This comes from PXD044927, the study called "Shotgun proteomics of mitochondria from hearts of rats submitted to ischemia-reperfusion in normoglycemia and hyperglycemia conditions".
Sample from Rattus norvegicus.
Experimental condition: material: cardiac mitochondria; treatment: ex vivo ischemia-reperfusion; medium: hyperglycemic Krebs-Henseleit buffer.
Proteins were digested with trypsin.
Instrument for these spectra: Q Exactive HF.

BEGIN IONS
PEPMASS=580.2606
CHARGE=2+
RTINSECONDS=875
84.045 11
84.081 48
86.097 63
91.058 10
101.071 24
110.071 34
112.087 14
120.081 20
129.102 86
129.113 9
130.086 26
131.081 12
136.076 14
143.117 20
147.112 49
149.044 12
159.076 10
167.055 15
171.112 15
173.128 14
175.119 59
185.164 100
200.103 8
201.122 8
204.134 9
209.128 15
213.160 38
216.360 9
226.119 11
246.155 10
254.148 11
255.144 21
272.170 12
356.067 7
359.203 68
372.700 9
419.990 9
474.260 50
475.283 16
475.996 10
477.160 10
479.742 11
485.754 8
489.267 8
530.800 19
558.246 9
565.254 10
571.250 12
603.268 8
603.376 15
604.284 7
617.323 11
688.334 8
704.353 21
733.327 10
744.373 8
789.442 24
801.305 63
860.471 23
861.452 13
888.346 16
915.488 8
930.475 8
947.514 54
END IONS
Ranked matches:
- C(nem)ATREDSPR: 95%
Modified residues: N-ethylmaleimide on C1 | Chemical formula: C45H74N16O18S | Calculated mass: 1158.5088 Da | Error: -1.8 ppm | Explained intensity: 21% | Bonds covered: 4 of 8 | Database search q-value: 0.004 | Neutral mass: 1158.507 Da
Interpreted peaks: y1 = 175.119; y2 = 272.170; y3 = 359.203; y5 = 603.268; b6 = 801.305; b7 = 888.346; y2-NH3 = 255.144; precursor-H2O 2+ = 571.250; imm(E-H2O) = 84.045; imm(R-NH3) = 112.087; imm(R) = 129.113